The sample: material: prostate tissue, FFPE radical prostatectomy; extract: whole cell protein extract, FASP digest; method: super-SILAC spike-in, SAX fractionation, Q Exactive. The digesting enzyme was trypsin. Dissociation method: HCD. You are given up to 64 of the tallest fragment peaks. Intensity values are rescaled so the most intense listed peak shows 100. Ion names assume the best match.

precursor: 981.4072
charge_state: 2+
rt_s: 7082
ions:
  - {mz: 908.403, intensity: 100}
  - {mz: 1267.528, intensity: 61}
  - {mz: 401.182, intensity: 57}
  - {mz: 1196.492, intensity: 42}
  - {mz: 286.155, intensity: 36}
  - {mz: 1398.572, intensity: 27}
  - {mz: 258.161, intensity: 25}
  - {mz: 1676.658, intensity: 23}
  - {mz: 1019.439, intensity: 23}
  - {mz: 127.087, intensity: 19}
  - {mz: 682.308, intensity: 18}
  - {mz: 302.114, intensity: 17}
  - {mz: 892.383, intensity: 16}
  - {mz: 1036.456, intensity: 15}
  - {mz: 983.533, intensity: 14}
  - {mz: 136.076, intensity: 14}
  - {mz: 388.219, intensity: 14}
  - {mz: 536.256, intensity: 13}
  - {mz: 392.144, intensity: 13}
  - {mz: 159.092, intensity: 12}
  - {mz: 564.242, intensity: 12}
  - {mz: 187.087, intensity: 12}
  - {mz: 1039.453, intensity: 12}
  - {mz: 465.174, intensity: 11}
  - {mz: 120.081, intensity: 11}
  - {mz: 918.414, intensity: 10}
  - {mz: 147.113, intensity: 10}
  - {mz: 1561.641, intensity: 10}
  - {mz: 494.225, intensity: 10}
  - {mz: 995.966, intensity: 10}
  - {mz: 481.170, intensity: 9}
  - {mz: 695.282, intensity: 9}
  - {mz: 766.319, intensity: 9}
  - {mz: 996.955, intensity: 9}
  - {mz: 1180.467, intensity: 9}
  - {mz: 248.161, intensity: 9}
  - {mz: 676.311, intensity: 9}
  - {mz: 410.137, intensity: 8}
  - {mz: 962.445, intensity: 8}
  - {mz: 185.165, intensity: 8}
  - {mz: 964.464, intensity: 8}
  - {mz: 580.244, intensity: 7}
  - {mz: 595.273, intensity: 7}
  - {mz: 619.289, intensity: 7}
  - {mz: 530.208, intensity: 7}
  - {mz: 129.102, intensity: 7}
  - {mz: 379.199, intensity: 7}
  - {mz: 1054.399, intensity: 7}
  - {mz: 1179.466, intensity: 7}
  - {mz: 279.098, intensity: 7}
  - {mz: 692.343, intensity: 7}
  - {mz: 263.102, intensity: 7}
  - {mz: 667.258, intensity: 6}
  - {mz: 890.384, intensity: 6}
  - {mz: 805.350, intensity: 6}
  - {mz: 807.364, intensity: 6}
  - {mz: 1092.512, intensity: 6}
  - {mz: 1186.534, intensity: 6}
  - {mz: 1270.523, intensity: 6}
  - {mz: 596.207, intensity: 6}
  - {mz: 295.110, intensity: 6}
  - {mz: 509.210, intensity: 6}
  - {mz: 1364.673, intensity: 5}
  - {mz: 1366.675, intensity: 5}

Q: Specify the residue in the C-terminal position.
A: Lysine, symbol K.

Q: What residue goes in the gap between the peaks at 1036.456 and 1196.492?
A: For a gap of 160.036, the match is cysteine (C) with carbamidomethylation, with residue mass 160.031.

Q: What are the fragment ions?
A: 147.11: y(1) | 248.16: y(2) | 379.20: y(3) | 494.23: y(4) | 595.27: y(5) | 682.31: y(6) | 908.40: y(8) | 1036.46: y(9) | 1196.49: y(10) | 1267.53: y(11) | 1398.57: y(12) | 1561.64: y(13) | 1676.66: y(14) | 286.16: b(2) | 401.18: b(3) | 564.24: b(4) | 695.28: b(5) | 766.32: b(6) | 1054.40: b(8) | 129.10: y(1)-18 | 890.38: y(8)-18 | 1019.44: y(9)-17 | 1179.47: y(10)-17 | 258.16: a(2) | 279.10: internal-DY | 295.11: internal-YM | 302.11: internal-WD | 410.14: internal-DYM | 465.17: internal-WDY | 530.21: internal-PESTD | 136.08: Y immonium | 159.09: W immonium | 1180.47: y(10)-17 13C

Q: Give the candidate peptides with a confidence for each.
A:
- VWDYMAC(cam)QPESTDMTK, probability 99%

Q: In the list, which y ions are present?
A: y1, y2, y3, y4, y5, y6, y8, y9, y10, y11, y12, y13 and y14.

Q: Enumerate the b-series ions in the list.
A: b2, b3, b4, b5, b6 and b8.

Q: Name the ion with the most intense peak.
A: Identity of m/z 908.403: y(8) - the last 8 residues (PESTDMTK), charge 1+.